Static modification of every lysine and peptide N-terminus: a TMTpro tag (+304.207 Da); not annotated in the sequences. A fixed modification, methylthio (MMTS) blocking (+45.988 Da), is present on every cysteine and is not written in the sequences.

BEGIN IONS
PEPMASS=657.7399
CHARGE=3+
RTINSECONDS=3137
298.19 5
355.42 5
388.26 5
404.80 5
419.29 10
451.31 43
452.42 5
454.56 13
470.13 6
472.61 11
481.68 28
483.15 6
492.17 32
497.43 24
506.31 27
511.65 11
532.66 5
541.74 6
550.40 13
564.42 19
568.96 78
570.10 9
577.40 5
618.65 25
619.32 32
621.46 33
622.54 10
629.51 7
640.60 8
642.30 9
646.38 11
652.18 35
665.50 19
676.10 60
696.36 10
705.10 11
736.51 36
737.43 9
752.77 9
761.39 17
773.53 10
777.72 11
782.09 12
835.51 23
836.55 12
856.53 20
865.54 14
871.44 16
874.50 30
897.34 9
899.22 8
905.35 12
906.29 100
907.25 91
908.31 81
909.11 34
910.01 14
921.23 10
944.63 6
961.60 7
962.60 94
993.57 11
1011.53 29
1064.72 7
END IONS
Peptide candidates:
1) KAVNDVN[+0.9840]GLK: near certain
Modified residues: deamidation on N7
Theoretical neutral mass: 1970.1982 Da
Mass error: -0.2 ppm
Cleavages seen: 7 of 9
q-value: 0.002
From protein: Probable rRNA-processing protein EBP2 (EBNA1BP2, Q99848)
Position in protein: 45-54
Neutral mass: 1970.198 Da
Order taken from the database: K1-A2, N4-D5
Assignments: 451.31 y1, 564.42 y2, 621.46 y3, 736.51 y4, 835.51 y5, 1064.72 y7, 532.66 y7++, 404.80 b2++, 454.56 b3++, 568.96 b5++, 618.65 b6++, 676.10 b7++, 452.42 y1 M+1, 622.54 y3 M+1, 836.55 y5 M+1

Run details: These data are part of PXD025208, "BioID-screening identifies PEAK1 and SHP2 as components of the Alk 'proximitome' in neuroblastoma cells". Source organism: Homo sapiens. Streptavidin pull-down of biotinylated proteins, on-bead LysC/trypsin digestion, TMTpro 16-plex labelling, high-pH reversed-phase fractionation into 5 fractions; nanoLC C18 on Orbitrap Fusion Lumos, SPS-MS3 reporter quantitation. Sample conditions: strain: neuroblastoma cell line expressing inducible ALK-BirA*; material: cells; extract: streptavidin pull-down of biotinylated proteins. The enzyme used for digestion was trypsin. Instrument: Orbitrap Fusion Lumos, CID. Fragment m/z values are accurate only to about 0.5.